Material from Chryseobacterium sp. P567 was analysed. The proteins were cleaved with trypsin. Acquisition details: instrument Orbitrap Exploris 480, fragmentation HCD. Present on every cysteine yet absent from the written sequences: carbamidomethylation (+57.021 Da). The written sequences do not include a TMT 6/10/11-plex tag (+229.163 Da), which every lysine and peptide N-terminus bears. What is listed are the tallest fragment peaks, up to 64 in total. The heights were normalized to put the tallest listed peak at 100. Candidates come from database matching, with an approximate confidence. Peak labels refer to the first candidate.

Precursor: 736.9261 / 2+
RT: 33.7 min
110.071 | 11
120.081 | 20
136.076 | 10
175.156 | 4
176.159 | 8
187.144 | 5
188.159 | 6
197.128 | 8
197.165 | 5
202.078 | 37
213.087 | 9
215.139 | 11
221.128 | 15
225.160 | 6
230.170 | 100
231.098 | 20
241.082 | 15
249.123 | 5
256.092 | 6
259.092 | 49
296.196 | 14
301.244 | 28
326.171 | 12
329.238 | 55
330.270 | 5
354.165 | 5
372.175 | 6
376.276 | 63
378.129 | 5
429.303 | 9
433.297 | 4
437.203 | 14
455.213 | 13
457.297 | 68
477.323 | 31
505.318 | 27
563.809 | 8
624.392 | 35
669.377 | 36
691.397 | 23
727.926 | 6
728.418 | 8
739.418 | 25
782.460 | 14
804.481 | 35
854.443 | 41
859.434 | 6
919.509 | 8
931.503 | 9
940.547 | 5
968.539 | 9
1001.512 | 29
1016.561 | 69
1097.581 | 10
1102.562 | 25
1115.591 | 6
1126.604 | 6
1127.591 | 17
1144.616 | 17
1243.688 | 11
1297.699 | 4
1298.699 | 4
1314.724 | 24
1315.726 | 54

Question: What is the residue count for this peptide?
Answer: It contains 8 residues.

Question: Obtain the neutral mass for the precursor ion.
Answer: 1471.838 Da. Working: subtract the proton mass 1.00728 from the m/z, then multiply by 2.

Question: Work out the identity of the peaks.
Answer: 230.17 cleaved tag, 1016.56 y6, 457.30 b2, 376.28 y1, 329.24 b1, 669.38 b4, 804.48 y4, 301.24 a1, 505.32 y2, 691.40 y3, 1127.59 y7-NH3, 1144.62 y7, 782.46 b5, 326.17 int(PDL), 1097.58 b7, 968.54 b6, 213.09 int(PD), 429.30 a2, 919.51 y5, 563.81 y7-H2O 2+, 728.42 precursor-NH3 2+, 1126.60 y7-H2O, 727.93 precursor-H2O 2+, 940.55 a6

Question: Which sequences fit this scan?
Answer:
  VQPDLWEK	99%

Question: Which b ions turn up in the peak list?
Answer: b1, b2, b4, b5, b6 and b7.